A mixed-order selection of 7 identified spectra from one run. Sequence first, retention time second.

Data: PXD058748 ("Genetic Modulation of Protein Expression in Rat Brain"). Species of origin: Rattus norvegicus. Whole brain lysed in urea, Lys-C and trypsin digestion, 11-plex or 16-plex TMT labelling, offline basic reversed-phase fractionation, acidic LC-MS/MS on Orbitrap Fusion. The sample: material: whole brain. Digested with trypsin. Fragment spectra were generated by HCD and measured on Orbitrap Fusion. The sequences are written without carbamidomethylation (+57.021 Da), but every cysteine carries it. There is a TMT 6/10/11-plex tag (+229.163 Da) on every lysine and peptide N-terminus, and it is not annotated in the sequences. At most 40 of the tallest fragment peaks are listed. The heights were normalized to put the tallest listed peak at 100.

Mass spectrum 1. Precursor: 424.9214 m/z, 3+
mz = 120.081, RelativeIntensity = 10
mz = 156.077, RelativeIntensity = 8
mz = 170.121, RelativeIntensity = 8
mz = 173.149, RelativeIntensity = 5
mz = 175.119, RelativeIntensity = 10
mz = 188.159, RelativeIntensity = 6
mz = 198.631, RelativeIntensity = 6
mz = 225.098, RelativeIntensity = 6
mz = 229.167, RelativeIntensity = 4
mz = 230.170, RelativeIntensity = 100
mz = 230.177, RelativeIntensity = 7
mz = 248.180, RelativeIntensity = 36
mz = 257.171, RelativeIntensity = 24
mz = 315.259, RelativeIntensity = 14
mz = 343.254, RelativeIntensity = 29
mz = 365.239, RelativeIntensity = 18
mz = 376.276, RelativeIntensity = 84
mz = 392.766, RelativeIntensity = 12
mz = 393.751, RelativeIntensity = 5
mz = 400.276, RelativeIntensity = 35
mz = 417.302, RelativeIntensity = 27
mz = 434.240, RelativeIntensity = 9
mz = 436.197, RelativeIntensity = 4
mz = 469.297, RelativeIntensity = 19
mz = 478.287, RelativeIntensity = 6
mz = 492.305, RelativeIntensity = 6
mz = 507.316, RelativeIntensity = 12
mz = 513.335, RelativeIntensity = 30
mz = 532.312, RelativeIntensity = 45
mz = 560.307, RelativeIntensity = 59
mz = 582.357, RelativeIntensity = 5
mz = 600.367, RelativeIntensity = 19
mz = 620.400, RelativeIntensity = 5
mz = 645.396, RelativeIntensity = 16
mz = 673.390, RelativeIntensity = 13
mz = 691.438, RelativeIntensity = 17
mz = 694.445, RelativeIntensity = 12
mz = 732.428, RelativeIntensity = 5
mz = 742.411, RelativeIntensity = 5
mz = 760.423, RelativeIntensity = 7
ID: LGCLSHK
P(correct): 0.99
Fragment matches: intact tag = 230.170, y1 = 376.276, b3 = 560.307, a3 = 532.312, b2 = 400.276, y2 = 513.335, b1 = 343.254, y2^2+ = 257.171, y3 = 600.367, a4 = 645.396, a1 = 315.259, b4 = 673.390, b5 = 760.423, internal SH = 225.098, b5-H2O = 742.411, y3-H2O = 582.357, a5 = 732.428
RT: 21.3 min

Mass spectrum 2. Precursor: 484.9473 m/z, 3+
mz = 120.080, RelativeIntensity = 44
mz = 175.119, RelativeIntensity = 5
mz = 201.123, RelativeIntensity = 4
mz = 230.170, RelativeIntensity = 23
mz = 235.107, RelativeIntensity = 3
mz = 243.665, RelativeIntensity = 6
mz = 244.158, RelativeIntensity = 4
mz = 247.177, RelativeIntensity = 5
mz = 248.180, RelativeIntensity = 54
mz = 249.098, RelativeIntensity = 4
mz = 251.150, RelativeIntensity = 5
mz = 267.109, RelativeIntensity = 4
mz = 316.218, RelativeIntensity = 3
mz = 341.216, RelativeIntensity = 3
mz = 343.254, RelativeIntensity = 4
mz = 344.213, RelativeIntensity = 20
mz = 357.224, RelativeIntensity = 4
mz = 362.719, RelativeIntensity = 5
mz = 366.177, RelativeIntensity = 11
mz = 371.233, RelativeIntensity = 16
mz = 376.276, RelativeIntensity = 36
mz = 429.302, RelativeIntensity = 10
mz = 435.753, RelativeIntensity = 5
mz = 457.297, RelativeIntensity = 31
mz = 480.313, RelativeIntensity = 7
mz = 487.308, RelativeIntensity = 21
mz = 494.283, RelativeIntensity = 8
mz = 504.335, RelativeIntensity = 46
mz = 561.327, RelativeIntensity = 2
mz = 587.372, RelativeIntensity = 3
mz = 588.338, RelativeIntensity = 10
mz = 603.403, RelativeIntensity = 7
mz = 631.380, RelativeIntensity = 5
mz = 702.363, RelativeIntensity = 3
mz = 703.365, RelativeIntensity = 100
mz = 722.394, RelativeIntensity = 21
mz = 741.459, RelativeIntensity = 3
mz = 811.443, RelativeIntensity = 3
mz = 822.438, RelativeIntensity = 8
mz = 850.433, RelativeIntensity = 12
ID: NIMDFVQK
P(correct): 0.99
Fragment matches: b4 = 703.365, y2 = 504.335, imm. F = 120.080, y1 = 376.276, b2 = 457.297, intact tag = 230.170, y2-NH3 = 487.308, b1 = 344.213, b5 = 850.433, b3 = 588.338, a2 = 429.302, a5 = 822.438, y3 = 603.403, y2-NH3^2+ = 244.158, a1 = 316.218
RT: 45.0 min

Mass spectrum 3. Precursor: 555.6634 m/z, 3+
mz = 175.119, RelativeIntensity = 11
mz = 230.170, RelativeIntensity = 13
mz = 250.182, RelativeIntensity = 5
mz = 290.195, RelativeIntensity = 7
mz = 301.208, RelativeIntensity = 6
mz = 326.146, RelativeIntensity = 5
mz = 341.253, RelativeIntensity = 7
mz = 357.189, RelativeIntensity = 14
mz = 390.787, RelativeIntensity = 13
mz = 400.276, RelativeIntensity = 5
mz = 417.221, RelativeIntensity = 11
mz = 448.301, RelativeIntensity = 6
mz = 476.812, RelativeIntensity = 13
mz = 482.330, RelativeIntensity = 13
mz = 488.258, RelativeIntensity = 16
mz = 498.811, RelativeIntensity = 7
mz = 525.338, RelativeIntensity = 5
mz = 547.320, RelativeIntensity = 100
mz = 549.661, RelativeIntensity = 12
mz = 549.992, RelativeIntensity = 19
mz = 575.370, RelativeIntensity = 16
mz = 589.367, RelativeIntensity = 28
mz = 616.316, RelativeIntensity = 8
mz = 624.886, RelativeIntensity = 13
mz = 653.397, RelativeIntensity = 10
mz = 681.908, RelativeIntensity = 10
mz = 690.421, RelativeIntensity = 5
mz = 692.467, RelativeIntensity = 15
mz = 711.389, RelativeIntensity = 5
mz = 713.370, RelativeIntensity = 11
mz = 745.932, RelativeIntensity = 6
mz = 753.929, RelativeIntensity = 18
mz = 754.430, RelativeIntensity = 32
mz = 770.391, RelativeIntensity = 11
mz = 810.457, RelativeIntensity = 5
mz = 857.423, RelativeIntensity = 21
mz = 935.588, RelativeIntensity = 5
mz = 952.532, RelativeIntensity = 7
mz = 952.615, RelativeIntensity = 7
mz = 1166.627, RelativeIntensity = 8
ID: LRPLVSGPQAGGQR
P(correct): 0.99
Fragment matches: b9^2+ = 589.367, y9 = 857.423, p-NH3^3+ = 549.992, y5 = 488.258, b4-NH3 = 692.467, y7^2+ = 357.189, b10^2+ = 624.886, intact tag = 230.170, b7^2+ = 476.812, b2-NH3 = 482.330, p-H2O^3+ = 549.661, y7 = 713.370, y1 = 175.119, y4 = 417.221, y8 = 770.391, b12^2+ = 681.908, b11^2+ = 653.397, y12 = 1166.627, y6 = 616.316, b3-NH3^2+ = 290.195, b7 = 952.615, b13^2+ = 745.932, b6^2+ = 448.301, b2^2+ = 250.182, b8^2+ = 525.338, b7-NH3 = 935.588
RT: 21.2 min

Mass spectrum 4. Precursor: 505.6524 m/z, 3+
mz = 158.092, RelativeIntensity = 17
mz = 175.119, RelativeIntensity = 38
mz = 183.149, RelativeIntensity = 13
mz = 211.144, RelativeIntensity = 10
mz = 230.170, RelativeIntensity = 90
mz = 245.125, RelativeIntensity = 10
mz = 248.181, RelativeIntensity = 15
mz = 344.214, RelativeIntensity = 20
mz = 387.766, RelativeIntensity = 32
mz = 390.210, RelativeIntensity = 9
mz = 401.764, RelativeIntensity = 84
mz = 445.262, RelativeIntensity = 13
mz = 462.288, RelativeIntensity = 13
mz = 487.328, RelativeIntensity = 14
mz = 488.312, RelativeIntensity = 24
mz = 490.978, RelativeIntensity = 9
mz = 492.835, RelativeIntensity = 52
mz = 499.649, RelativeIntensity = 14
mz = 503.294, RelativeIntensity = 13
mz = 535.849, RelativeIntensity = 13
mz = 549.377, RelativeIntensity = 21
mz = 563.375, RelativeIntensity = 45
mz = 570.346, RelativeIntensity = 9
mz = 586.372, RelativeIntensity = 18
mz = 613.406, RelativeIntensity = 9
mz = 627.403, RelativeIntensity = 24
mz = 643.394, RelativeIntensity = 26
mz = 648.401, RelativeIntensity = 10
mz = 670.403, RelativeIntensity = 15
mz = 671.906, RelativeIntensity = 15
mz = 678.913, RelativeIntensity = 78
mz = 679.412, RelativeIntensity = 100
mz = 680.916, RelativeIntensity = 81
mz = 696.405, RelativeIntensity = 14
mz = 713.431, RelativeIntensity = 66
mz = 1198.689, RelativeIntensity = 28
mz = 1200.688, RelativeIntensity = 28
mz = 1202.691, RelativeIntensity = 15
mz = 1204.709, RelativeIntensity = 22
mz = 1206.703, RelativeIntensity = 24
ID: NTKPLLQSR
P(correct): 0.99
Fragment matches: intact tag = 230.170, b3^2+ = 401.764, y6 = 713.431, b6^2+ = 563.375, y1 = 175.119, b7^2+ = 627.403, b1 = 344.214, y8^2+ = 586.372, y1-NH3 = 158.092, y6-NH3 = 696.405, p-H2O^3+ = 499.649, y7^2+ = 535.849, b2 = 445.262, y4 = 503.294, y2-NH3 = 245.125, y3 = 390.210
RT: 17.9 min

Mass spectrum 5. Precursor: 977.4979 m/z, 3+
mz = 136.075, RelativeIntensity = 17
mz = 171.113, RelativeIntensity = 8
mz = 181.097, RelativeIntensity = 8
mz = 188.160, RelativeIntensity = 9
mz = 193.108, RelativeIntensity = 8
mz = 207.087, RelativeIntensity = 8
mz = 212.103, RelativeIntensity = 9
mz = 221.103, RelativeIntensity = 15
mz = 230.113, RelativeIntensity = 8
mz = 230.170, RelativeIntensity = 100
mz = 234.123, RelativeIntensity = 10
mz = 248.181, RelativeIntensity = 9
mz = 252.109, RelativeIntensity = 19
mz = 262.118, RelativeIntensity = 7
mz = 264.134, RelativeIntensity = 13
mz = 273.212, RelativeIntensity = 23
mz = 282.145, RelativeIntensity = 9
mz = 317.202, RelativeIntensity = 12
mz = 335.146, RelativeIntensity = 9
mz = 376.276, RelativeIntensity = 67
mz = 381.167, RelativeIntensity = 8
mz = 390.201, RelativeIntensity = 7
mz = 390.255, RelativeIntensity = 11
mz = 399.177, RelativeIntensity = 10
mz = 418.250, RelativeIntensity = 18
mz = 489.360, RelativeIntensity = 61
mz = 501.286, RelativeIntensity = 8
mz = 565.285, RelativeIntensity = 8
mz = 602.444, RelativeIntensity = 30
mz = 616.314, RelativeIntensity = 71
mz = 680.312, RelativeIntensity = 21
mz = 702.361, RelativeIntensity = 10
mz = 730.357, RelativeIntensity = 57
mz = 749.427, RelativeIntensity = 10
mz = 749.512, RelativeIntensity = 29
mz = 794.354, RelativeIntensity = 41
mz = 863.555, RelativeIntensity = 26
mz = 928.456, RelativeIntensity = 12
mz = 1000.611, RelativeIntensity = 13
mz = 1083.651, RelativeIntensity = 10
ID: STM(ox)DNPTTTQYANLM(ox)HNFILK
P(correct): 0.99
Fragment matches: intact tag = 230.170, b4-CH4SO = 616.314, y1 = 376.276, y2 = 489.360, b5-CH4SO = 730.357, b5 = 794.354, y3 = 602.444, y4 = 749.512, y5 = 863.555, b4 = 680.312, internal HN = 252.109, b2 = 418.250, imm. Y = 136.075, y6 = 1000.611, b7-CH4SO = 928.456, b1 = 317.202, a2 = 390.255, y7-CH4SO = 1083.651, internal NF-CO = 234.123, internal HNF = 399.177, internal NP = 212.103, internal TQ = 230.113, b3 = 565.285, b3-CH4SO = 501.286, internal NF = 262.118
RT: 41.2 min

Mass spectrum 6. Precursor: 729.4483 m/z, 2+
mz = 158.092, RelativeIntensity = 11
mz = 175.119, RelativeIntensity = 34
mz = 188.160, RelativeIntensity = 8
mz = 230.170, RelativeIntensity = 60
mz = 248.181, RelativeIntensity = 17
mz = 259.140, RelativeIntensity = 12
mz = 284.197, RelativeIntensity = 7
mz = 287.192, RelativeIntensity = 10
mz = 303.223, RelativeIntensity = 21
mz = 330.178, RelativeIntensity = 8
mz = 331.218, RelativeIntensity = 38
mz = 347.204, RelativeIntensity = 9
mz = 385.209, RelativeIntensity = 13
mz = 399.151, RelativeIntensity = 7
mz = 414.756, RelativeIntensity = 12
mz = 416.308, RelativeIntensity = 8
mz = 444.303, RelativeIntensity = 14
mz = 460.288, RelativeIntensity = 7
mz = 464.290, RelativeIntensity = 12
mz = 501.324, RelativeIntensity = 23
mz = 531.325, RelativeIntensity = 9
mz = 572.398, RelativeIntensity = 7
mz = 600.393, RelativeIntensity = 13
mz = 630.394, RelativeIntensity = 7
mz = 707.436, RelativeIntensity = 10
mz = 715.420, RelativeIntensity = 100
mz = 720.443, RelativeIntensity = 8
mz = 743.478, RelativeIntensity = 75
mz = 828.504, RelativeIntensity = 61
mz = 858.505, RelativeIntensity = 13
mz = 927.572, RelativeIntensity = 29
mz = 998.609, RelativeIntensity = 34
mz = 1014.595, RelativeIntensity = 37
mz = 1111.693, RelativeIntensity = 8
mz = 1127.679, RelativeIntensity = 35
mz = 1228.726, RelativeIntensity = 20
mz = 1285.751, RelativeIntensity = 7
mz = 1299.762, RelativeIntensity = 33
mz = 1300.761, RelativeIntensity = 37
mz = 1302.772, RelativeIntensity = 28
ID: TLGVDLVALATR
P(correct): 0.99
Fragment matches: b5 = 715.420, y7 = 743.478, b6 = 828.504, intact tag = 230.170, b1 = 331.218, y10 = 1014.595, y11 = 1127.679, y1 = 175.119, b8 = 998.609, b7 = 927.572, b3 = 501.324, a1 = 303.223, b2 = 444.303, y8 = 858.505, b4 = 600.393, internal LGVD = 385.209, y2-NH3 = 259.140, y1-NH3 = 158.092, y3 = 347.204, y5 = 531.325, y3-NH3 = 330.178, b9 = 1111.693, a2 = 416.308, p-H2O^2+ = 720.443, internal LVA = 284.197, y6 = 630.394, y4 = 460.288, a4 = 572.398
RT: 53.0 min

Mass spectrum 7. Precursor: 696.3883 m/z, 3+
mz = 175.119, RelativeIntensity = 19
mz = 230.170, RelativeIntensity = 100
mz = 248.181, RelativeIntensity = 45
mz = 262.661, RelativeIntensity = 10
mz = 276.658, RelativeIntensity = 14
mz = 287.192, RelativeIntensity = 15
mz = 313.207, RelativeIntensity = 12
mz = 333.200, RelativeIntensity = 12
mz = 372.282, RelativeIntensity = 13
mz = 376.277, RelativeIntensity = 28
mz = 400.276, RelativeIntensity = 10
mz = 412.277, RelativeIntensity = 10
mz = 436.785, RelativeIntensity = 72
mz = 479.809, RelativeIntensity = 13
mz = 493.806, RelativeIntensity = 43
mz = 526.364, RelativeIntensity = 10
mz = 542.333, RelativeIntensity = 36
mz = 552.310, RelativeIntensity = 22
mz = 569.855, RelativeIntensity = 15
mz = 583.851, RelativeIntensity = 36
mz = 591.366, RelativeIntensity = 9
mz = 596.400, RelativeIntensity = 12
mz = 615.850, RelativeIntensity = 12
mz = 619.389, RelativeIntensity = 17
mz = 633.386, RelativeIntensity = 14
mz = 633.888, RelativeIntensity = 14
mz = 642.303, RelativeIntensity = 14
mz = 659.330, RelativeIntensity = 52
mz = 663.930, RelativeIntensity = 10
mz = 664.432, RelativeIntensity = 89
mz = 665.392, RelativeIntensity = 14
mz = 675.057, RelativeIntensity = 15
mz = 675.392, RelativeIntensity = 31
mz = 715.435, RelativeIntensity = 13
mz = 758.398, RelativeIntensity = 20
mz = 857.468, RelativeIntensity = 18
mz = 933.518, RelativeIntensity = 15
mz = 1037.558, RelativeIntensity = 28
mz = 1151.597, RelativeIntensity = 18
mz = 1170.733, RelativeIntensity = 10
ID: GIKDNPM(ox)VVPLCNR
P(correct): 0.99
Fragment matches: intact tag = 230.170, b4^2+ = 436.785, y5 = 659.330, b5^2+ = 493.806, b6^2+ = 542.333, p-CH4SO^3+ iso1 = 675.392, y9-CH4SO = 1037.558, y6 = 758.398, y1 = 175.119, y10-CH4SO = 1151.597, y7 = 857.468, p-CH4SO^3+ = 675.057, b1 = 287.192, y5-NH3 = 642.303, a2 = 372.282, b7^2+ = 615.850, b2 = 400.276
RT: 27.6 min